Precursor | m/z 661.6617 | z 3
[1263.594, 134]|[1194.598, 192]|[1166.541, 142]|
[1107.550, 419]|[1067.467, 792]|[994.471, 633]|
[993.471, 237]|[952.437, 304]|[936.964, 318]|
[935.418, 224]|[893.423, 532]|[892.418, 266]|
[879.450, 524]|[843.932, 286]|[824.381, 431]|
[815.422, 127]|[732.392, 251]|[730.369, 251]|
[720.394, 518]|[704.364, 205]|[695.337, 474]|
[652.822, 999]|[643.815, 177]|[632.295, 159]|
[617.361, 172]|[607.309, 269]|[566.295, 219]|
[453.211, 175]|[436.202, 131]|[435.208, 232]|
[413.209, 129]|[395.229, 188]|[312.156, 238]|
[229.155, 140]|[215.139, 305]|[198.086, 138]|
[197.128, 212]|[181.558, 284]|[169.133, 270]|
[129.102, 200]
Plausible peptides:
- LSKDYIPVDQEELRDY - 0.99
Mods: none; Chemical formula: C88H135N21O31; Monoisotopic mass: 1981.9633 Da; Explained intensity: 37%; Backbone bonds with an ion: 10 of 15; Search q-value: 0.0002; Neutral mass: 1981.963 Da
Fragment annotation: y8 at 1067.467, b6 at 720.394, y5 at 695.337, y6 at 824.381, y7 at 952.437, b14++ at 843.932, b5 at 607.309, internal PVD at 312.156, y7-NH3 at 935.418, y4 at 566.295, y3 at 453.211, y10++ at 632.295, y9 at 1166.541, y10 at 1263.594

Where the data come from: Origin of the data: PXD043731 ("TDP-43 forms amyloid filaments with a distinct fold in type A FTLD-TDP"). Species of origin: Homo sapiens. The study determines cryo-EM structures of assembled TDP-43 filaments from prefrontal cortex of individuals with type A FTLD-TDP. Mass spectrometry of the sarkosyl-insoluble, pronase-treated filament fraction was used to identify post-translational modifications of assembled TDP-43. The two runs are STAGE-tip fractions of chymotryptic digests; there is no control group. Proteolysis: chymotrypsin. Fragment spectra were generated by HCD and measured on Orbitrap Eclipse.